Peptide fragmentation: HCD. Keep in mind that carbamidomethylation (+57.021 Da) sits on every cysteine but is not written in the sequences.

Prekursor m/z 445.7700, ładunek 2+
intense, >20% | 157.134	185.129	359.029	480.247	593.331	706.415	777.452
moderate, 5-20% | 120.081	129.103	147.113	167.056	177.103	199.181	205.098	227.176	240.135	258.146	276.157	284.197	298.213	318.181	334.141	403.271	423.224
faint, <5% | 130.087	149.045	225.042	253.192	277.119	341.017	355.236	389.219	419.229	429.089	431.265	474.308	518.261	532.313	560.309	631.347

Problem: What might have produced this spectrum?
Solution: IALLGFEK
Est. probability: 0.99
Close rivals: none

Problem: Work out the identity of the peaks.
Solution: 706.415: y6; 777.452: y7; 480.247: y4; 593.331: y5; 185.129: b2; 157.134: a2; 276.157: y2; 423.224: y3; 298.213: b3; 258.146: y2-18; 199.181: internal LL-28; 147.113: y1; 120.081: immonium F; 205.098: internal GF; 129.103: y1-18; 227.176: internal LL; 318.181: internal LGF; 334.141: internal GFE; 177.103: internal GF-28; 284.197: internal LLG; 130.087: y1-17; 277.119: internal FE; 355.236: internal ALLG; 431.265: internal LLGF

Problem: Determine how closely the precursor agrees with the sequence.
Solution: The error is -2.1 ppm relative to the theoretical m/z of 445.7709.

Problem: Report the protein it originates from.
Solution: Putative neutrophil cytosol factor 1B (NCF1B, A6NI72), residues 9 to 16 (not unique: other genes encoding it, 1).

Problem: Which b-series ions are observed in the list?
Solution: b2 and b3.

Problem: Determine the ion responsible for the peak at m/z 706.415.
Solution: The ion y6 gives the peak at m/z 706.415; it corresponds to the last 6 residues (LLGFEK), charge 1+.